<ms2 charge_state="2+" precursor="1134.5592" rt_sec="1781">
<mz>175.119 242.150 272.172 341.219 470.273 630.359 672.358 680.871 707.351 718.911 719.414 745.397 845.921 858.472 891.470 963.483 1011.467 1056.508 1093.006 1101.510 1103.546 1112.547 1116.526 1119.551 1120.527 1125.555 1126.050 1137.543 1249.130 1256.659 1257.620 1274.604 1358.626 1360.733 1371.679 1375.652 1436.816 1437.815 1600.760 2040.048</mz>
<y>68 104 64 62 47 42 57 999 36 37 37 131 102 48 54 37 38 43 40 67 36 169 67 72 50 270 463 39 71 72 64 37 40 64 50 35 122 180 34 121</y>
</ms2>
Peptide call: FSTIETTLTHSSPMSYGRPR, 0.90
Chemical formula: C98H154N28O32S
Cleavages seen: 7 of 19
Protein match: 12S seed storage protein CRB (CRB, P15456)
Stretches of unproven order: F1-E5, T6-L8, P13-R18
Peak assignments: 175.12 = y1 | 272.17 = y2 | 845.92 = y15^2+ | 963.48 = y8 | 1120.53 = y10-NH3 | 1125.56 = precursor-H2O^2+ | 1126.05 = precursor-NH3^2+ | 1137.54 = y10 | 1274.60 = y11 | 1358.63 = y12-NH3 | 1375.65 = y12

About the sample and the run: Origin (species): Arabidopsis thaliana. Proteolytic enzyme: trypsin. Precursors were fragmented using HCD; instrument: Q Exactive HF.